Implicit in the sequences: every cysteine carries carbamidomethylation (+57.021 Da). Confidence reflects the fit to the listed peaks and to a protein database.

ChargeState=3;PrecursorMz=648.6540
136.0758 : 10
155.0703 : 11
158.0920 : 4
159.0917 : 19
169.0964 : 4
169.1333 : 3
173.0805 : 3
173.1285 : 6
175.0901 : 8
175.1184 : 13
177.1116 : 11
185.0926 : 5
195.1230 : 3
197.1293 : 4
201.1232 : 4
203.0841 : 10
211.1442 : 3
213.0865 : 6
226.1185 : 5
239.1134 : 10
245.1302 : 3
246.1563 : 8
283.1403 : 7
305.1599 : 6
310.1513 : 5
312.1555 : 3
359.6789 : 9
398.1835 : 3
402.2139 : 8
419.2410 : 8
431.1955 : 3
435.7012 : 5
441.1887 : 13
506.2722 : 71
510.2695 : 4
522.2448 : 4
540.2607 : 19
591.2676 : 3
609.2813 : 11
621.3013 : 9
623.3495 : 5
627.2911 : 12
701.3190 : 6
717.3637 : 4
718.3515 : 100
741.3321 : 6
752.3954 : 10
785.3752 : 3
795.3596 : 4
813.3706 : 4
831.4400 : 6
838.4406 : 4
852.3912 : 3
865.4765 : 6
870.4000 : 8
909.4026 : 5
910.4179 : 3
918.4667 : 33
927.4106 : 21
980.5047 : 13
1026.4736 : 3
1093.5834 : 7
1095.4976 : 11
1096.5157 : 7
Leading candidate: HTAMVSWGGVSIPN[+0.9840]SPFR, 0.99
Theoretical neutral mass: 1942.9360 Da | Precursor error: +2.2 ppm | Explained intensity: 78% | Backbone bonds with an ion: 15 of 17 | Organism: Rattus norvegicus
What each peak is:
158.0920  y1-NH3
159.0917  immonium W
173.1285  internal-SI-CO
175.0901  internal-AM-CO
175.1184  y1
185.0926  internal-SP
201.1232  internal-SI
203.0841  internal-AM
211.1442  internal-IP
213.0865  internal-PN[+0.9840]
239.1134  b2
245.1302  y4-NH3++
305.1599  y2-NH3
310.1513  b3
359.6789  y6++
398.1835  b7-H2O++
402.2139  y3-NH3
419.2410  y3
435.7012  b8++
441.1887  b4
506.2722  y4
522.2448  b5-H2O
540.2607  b5
609.2813  b6-H2O
621.3013  y5
627.2911  b6
701.3190  y6-NH3
718.3515  y6
752.3954  y14++
785.3752  a7
795.3596  b7-H2O
813.3706  b7
831.4400  y7
852.3912  b8-H2O
870.4000  b8
909.4026  b9-H2O
918.4667  y8
927.4106  b9
1026.4736  b10
1095.4976  b11-H2O

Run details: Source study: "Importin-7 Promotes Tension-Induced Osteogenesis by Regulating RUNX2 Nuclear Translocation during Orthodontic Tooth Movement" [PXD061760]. organism=Rattus norvegicus. Conditions of this sample: material: bone marrow mesenchymal stem cells (lysate); pull-down: IgG control; extract: immunoprecipitate. Proteolysis was carried out with trypsin. Spectra from Q Exactive. These are deconvoluted peaks, so an ion of higher charge, the precursor included, can appear at its 1+ m/z.